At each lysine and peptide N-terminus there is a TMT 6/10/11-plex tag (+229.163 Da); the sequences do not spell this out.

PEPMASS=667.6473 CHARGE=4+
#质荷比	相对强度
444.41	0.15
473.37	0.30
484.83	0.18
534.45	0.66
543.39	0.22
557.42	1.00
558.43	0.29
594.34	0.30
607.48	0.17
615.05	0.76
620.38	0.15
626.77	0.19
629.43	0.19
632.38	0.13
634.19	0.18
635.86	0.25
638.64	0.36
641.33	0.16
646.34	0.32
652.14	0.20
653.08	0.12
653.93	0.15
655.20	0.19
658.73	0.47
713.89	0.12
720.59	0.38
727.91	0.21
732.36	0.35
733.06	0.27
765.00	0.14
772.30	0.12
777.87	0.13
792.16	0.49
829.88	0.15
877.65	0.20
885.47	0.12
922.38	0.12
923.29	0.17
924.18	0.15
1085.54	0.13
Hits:
- DAGEGLLTVQILDPEGKPK, probable
PTMs: only the fixed ones | Formula: C111[13C]12H206N25[15N]3O36 | Theoretical neutral mass: 2666.5463 Da | Error: +5.2 ppm | Intensity explained: 48% | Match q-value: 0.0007 | Residues the ladder does not order: D1-L6, T8-V9, P14-E15, G16-K17, P18-K19
Fragment matches:
y2 473.37
y4++ 444.41
y6++ 557.42
y7++ 615.05
y9++ 727.91
y10++ 792.16
b6 772.30
b7 885.47
b9 1085.54
b9++ 543.39
b10++ 607.48
b12++ 720.59
b13++ 777.87
b5-H2O 641.33
b9-H2O++ 534.45

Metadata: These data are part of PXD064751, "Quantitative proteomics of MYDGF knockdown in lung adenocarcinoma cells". This sample is of Homo sapiens origin. Proteins were subjected to digestion with trypsin. Run on Orbitrap Fusion Lumos, fragmented with CID. Expect fragment mass errors of up to 0.5 m/z.